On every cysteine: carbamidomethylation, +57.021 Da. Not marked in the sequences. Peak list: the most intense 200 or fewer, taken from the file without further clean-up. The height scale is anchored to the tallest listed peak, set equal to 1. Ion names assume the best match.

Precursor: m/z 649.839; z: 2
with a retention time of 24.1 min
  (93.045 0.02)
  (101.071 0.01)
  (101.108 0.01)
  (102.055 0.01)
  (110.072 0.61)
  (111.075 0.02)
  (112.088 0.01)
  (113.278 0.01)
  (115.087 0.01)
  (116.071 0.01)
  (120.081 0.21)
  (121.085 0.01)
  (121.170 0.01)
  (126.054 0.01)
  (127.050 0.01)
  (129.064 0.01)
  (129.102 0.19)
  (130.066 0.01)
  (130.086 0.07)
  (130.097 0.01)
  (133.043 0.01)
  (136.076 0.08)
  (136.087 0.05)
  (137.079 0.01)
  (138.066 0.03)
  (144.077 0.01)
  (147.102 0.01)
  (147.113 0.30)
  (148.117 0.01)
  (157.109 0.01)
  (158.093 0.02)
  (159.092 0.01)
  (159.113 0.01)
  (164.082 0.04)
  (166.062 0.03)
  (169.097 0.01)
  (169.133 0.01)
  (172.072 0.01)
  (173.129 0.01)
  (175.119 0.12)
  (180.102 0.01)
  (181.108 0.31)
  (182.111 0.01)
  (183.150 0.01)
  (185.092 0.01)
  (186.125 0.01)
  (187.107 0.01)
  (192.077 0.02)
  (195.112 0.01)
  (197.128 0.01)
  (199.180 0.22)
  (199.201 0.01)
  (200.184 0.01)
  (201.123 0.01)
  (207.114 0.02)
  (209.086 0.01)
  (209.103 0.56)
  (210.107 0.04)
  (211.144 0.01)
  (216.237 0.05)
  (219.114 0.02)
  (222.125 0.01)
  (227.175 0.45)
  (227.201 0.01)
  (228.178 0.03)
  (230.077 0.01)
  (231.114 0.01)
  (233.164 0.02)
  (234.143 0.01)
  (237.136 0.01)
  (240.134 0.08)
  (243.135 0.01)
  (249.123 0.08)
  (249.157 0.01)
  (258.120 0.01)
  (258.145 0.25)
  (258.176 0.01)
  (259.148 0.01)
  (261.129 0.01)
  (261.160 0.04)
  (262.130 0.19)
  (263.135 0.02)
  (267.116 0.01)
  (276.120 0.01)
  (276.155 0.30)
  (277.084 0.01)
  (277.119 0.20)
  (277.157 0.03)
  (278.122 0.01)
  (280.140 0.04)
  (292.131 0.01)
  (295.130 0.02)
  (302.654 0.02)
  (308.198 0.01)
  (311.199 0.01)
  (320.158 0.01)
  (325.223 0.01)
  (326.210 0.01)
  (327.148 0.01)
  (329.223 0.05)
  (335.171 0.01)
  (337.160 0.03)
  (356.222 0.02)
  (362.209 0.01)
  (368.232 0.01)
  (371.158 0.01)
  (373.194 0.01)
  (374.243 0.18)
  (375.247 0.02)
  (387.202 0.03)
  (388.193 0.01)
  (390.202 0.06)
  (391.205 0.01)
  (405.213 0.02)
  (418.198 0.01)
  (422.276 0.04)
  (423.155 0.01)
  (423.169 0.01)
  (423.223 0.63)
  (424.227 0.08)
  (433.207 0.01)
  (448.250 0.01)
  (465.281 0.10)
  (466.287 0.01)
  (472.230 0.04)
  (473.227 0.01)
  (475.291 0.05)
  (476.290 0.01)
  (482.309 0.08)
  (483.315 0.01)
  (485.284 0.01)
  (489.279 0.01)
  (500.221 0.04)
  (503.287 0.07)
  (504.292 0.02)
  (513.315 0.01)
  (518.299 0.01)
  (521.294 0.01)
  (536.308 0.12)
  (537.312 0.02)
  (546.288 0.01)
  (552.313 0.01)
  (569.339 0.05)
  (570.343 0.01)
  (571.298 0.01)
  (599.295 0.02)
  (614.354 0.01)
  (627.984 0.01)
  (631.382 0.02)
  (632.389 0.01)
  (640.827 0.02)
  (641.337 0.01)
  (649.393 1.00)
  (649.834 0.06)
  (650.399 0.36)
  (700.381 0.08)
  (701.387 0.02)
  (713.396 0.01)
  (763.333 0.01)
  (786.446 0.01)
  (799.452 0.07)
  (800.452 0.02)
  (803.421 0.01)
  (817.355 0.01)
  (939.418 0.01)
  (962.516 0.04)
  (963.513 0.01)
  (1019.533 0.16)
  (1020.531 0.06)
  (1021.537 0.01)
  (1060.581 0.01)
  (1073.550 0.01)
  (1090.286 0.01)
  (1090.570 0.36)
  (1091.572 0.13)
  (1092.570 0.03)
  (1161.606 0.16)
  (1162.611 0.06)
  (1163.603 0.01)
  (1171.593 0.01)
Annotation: 175.119 (y1 +R) | 482.309 (y4 +PPL) | 569.339 (y5 +S) | 700.381 (y6 +M) | 799.452 (y7 +V) | 962.516 (y8 +Y) | 1019.533 (y9 +G) | 1090.570 (y10 +A) | 1161.606 (y11 +A) | 209.103 (b2 +HA) | 280.140 (b3 +A) | 337.160 (b4 +G) | 500.221 (b5 +Y) | 599.295 (b6 +V) | 817.355 (b8 +MS) | 157.109 (y1-H2O) | 158.093 (y1-NH3) | 368.232 (y3-NH3) | 465.281 (y4-NH3) | 552.313 (y5-NH3) | 1073.550 (y10-NH3) | 262.130 (b3-H2O) | 181.108 (a2) | 472.230 (a5) | 571.298 (a6) | 640.827 (parent-H2O²⁺) | 649.834 (parent²⁺) | 101.071 (internal AG-CO) | 129.064 (internal AG) | 183.150 (internal PL-CO) | 185.092 (internal SP) | 195.112 (internal PP) | 211.144 (internal PL) | 231.114 (internal VM) | 292.131 (internal AGY) | 308.198 (internal PPL) | 320.158 (internal GYV) | 110.072 (imm. H) | 112.088 (imm. R-NH3) | 136.076 (imm. Y) | 111.075 (imm. H isotope) | 137.079 (imm. Y isotope) | 182.111 (a2 isotope) | 210.107 (b2 isotope) | 263.135 (b3-H2O isotope) | 466.287 (y4-NH3 isotope) | 483.315 (y4 isotope) | 570.343 (y5 isotope) | 701.387 (y6 isotope) | 800.452 (y7 isotope) | 963.513 (y8 isotope) | 1020.531 (y9 isotope) | 1021.537 (y9 2nd isotope) | 1091.572 (y10 isotope) | 1092.570 (y10 2nd isotope) | 1162.611 (y11 isotope)
What it could be:
  HAAGYVMSPPLR [almost certain]
Formula: C58H91N17O15S
Calculated mass: 1297.6601 Da
Intensity explained: 38%
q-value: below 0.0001
Protein's organism: Echinococcus multilocularis
Neutral mass: 1297.663 Da

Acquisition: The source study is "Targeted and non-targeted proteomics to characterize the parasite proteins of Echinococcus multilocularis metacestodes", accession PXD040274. Sample from Echinococcus multilocularis. Conditions of this sample: material: metacestode vesicle tissue; method: nanoLC C18, Q Exactive, data-dependent label-free. The proteins had been digested by trypsin. Precursors were fragmented using HCD.